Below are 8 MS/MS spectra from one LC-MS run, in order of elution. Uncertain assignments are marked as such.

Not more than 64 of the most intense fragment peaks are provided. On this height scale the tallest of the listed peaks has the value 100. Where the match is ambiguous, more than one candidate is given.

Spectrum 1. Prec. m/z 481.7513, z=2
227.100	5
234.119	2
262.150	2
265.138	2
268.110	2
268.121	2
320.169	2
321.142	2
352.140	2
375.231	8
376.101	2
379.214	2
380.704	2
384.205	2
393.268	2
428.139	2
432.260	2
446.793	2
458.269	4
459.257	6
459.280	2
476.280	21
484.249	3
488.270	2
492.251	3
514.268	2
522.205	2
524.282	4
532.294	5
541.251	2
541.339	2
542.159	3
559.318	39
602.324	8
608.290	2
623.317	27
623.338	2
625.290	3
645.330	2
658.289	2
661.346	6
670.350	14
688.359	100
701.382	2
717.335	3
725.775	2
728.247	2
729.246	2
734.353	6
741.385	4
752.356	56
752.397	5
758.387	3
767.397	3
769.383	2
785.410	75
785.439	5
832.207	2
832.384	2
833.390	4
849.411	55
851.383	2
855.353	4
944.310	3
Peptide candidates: {"IPEM(ox)TLSR": "99%"}
PTMs: oxidation on M4; Elemental formula: C40H71N11O14S; Monoisotopic mass: 961.4903 Da; Precursor error: -2.3 ppm; Backbone bonds with an ion: 6 of 7; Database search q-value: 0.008
Peaks accounted for: 262.150: y2, 375.231: y3, 458.269: y4-18, 459.257: y4-17, 476.280: y4, 559.318: y5-64, 623.317: y5, 688.359: y6-64, 734.353: y6-18, 752.356: y6, 785.410: y7-64, 832.384: y7-17, 849.411: y7

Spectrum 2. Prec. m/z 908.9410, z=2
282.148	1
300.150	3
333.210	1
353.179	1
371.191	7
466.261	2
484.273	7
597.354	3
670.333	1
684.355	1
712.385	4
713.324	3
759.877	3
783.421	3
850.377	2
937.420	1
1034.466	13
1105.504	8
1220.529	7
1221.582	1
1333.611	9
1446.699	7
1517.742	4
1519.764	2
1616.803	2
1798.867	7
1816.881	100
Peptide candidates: {"EAVAILDAPSHC(cam)GYSVK": "99%"}
PTMs: carbamidomethylation on C12; Elemental formula: C79H125N21O26S; Monoisotopic mass: 1815.8825 Da; Precursor error: -8.3 ppm; Backbone bonds with an ion: 11 of 16; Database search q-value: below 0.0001
Peaks accounted for: 282.148: b3-18, 300.150: b3, 333.210: y3, 353.179: b4-18, 371.191: b4, 466.261: b5-18, 484.273: b5, 597.354: b6, 712.385: b7, 713.324: y6, 783.421: b8, 850.377: y7, 937.420: y8, 1034.466: y9, 1105.504: y10, 1220.529: y11, 1333.611: y12, 1446.699: y13, 1517.742: y14, 1616.803: y15, 1816.881: p

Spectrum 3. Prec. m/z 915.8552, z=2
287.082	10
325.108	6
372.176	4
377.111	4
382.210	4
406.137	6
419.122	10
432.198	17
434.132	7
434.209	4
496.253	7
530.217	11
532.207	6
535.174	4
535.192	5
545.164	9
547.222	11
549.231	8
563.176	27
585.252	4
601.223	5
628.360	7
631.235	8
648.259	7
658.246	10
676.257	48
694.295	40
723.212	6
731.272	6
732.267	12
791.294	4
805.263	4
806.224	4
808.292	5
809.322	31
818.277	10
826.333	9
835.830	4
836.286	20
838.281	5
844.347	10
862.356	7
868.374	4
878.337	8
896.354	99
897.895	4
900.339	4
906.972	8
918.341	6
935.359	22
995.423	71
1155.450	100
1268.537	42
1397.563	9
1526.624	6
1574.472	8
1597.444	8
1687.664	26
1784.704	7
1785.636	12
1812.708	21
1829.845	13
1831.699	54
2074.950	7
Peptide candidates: {"GSC(cam)EELC(cam)VSDFDC(cam)PR": "99%"}
PTMs: carbamidomethylation on C3, carbamidomethylation on C7 and carbamidomethylation on C13; Elemental formula: C72H111N21O29S3; Monoisotopic mass: 1829.7019 Da; Precursor error: -3.3 ppm; Backbone bonds with an ion: 10 of 14; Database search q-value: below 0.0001
Peaks accounted for: 287.082: b3-18, 372.176: internal EEL, 377.111: internal SC(cam)E, 406.137: a4, 419.122: internal C(cam)EE, 432.198: y3, 434.132: b4, 532.207: internal C(cam)EEL, 545.164: b5-18, 547.222: y4, 563.176: b5, 648.259: a6, 658.246: b6-18, 676.257: b6, 694.295: y5, 808.292: a7, 809.322: y6, 818.277: b7-18, 836.286: b7, 878.337: y7-18, 896.354: y7, 935.359: b8, 995.423: y8, 1155.450: y9, 1268.537: y10, 1397.563: y11, 1526.624: y12

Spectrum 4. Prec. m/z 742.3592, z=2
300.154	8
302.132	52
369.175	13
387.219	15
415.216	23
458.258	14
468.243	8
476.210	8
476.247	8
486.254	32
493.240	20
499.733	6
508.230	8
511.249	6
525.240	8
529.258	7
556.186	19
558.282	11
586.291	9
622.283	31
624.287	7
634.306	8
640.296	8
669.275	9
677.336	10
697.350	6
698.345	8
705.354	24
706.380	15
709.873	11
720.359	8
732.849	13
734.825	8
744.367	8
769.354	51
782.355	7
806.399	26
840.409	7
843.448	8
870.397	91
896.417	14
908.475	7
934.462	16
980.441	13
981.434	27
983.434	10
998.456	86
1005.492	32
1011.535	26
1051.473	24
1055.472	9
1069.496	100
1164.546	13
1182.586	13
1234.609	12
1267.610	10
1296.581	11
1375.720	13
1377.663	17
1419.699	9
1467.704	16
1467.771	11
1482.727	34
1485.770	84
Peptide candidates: {"SVDLAQTFEQM(ox)AK": "99%"}
PTMs: oxidation on M11; Elemental formula: C63H102N16O23S; Monoisotopic mass: 1482.7024 Da; Precursor error: +0.9 ppm; Backbone bonds with an ion: 7 of 12; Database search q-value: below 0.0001
Peaks accounted for: 300.154: internal DLA, 302.132: b3, 387.219: a4, 415.216: b4, 458.258: a5, 468.243: b5-18, 476.210: y4-17, 486.254: b5, 493.240: y4, 499.733: y8^2+, 558.282: y5-64, 622.283: y5, 640.296: y11-18^2+, 697.350: b7-18, 705.354: y6-64, 769.354: y6, 806.399: y7-64, 870.397: y7, 934.462: y8-64, 980.441: y8-18, 981.434: y8-17, 998.456: y8, 1005.492: y9-64, 1051.473: y9-18, 1069.496: y9, 1182.586: y10

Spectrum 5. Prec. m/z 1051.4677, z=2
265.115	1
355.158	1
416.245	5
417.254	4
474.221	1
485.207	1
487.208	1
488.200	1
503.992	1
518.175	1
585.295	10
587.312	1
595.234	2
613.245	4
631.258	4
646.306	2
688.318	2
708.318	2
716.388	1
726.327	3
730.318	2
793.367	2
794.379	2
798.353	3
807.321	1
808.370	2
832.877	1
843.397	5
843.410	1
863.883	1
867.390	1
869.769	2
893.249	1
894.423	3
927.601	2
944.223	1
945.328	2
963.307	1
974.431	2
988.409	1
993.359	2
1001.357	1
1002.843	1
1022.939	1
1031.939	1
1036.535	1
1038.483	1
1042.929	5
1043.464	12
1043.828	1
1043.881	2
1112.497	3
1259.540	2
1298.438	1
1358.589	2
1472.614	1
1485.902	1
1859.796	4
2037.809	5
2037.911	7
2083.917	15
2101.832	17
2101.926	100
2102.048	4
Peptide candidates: {"EIEDGSIVM(ox)M(ox)ATFDDPATK": "90%"}
PTMs: oxidation on M9 and oxidation on M10; Elemental formula: C88H140N20O35S2; Monoisotopic mass: 2100.9231 Da; Precursor error: -1.1 ppm; Backbone bonds with an ion: 10 of 18; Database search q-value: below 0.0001
Peaks accounted for: 416.245: y4, 474.221: y9-18^2+, 487.208: b4, 613.245: b6-18, 631.258: b6, 646.306: y6, 726.327: b7-18, 793.367: y7, 808.370: y15^2+, 843.410: b8, 894.423: y8, 1112.497: y10, 1259.540: y11, 1358.589: y12, 1859.796: y17, 2101.926: p

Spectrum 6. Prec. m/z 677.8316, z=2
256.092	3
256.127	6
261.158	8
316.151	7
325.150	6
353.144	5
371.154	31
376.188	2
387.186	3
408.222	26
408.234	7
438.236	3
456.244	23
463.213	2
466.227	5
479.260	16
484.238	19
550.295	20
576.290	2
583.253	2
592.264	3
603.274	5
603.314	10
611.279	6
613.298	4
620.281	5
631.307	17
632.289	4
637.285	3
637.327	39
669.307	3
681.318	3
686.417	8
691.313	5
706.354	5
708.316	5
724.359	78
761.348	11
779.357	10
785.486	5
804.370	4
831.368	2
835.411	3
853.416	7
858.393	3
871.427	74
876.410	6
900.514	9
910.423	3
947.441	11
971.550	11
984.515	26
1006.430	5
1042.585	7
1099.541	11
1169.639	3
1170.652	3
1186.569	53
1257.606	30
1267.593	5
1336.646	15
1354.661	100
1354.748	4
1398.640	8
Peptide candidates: {"ASPDLFSSVEFR": "75%"}
Peaks accounted for: 256.127: b3, 261.158: internal LF, 316.151: internal SVE, 353.144: b4-18, 371.154: b4, 376.188: internal DLF, 456.244: a5, 463.213: internal DLFS, 466.227: b5-18, 484.238: b5, 550.295: y4, 603.314: a6, 613.298: b6-18, 631.307: b6, 637.327: y5, 706.354: y6-18, 724.359: y6, 853.416: y7-18, 871.427: y7, 984.515: y8, 1099.541: y9, 1354.661: p

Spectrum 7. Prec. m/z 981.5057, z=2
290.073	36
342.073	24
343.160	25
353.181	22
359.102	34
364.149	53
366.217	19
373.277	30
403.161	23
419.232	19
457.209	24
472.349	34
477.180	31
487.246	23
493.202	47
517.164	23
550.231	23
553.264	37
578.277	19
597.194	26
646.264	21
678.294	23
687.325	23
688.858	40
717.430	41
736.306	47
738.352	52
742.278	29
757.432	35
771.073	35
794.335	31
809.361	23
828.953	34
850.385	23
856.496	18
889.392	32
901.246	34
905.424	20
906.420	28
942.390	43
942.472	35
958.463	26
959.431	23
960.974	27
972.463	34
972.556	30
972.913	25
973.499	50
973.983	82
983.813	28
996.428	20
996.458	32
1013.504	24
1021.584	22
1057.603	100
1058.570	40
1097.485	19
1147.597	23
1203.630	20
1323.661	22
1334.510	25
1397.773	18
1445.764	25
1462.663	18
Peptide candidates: {"C(cam)EIFQNLNGAVDEVLLK": "90%"}
PTMs: carbamidomethylation on C1; Elemental formula: C86H140N22O28S; Monoisotopic mass: 1960.9928 Da; Precursor error: +2.1 ppm; Backbone bonds with an ion: 6 of 16; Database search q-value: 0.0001
Peaks accounted for: 373.277: y3, 403.161: b3, 472.349: y4, 550.231: b4, 678.294: b5, 905.424: b7, 1057.603: y10

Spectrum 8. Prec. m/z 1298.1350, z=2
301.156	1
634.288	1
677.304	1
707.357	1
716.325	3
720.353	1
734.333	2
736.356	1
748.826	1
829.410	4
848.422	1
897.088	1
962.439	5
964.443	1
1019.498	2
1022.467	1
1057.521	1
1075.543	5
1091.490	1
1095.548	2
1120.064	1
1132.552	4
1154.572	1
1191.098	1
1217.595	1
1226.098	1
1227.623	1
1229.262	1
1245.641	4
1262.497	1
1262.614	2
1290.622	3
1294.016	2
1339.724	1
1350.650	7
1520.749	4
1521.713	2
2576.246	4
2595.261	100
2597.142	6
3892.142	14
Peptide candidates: {"TDATMTILDIGLPTGFEVEESDLK": "90%"}
PTMs: none; Elemental formula: C113H183N25O42S; Monoisotopic mass: 2594.2673 Da; Precursor error: -4.6 ppm; Backbone bonds with an ion: 7 of 23; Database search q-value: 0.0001
Peaks accounted for: 716.325: b7-18, 720.353: y6, 734.333: b7, 829.410: b8-18, 962.439: b9, 1057.521: b10-18, 1075.543: b10, 1095.548: y20-17^2+, 1132.552: b11, 1154.572: y21^2+, 1227.623: b12-18, 1245.641: b12, 1350.650: y12, 1520.749: y14, 2595.261: p

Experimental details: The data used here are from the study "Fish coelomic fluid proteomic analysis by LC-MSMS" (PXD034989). The peptides result from digestion with trypsin. What were the spectra measured on? timsTOF Pro.